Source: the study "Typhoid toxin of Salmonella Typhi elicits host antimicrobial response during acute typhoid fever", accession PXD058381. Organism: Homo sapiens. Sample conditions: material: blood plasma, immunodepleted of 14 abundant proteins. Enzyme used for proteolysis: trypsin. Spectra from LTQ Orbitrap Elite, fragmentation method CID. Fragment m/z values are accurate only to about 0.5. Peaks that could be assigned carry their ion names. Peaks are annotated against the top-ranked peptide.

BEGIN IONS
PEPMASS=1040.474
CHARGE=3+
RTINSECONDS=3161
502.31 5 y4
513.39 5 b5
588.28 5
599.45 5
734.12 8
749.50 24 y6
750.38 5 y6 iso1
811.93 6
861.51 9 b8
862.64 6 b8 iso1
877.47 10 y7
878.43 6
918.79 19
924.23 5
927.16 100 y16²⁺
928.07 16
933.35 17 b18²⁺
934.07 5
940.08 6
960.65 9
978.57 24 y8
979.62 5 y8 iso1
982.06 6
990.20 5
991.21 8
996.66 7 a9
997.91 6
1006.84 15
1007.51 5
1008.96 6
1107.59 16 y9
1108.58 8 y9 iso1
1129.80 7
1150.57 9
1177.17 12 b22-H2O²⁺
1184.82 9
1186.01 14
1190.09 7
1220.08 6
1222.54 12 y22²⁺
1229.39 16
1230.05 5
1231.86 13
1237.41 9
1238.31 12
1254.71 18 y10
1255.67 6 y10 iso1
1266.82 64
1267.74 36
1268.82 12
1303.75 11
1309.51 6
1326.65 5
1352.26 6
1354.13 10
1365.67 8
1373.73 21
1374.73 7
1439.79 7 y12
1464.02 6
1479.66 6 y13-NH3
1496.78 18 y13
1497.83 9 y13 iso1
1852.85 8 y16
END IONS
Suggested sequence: RSVAVYGQYGGQ[Deamidated]PC[Carbamidomethyl]VGNAFETQSC[Carbamidomethyl]EPTR (prob. 0.55); else RSVAVYGQYGGQPC[Carbamidomethyl]VGNAFETQSC[Carbamidomethyl]EPTR isolated at M+1 (prob. 0.20); else RSVAVYGQ[Deamidated]YGGQPC[Carbamidomethyl]VGNAFETQSC[Carbamidomethyl]EPTR (prob. 0.10); else RSVAVYGQYGGQPC[Carbamidomethyl]VGN[Deamidated]AFETQSC[Carbamidomethyl]EPTR (prob. 0.05); else other (prob. 0.10)
Source protein: Complement component C7 (C7, P10643); Location: 50-77; Protein's organism: Homo sapiens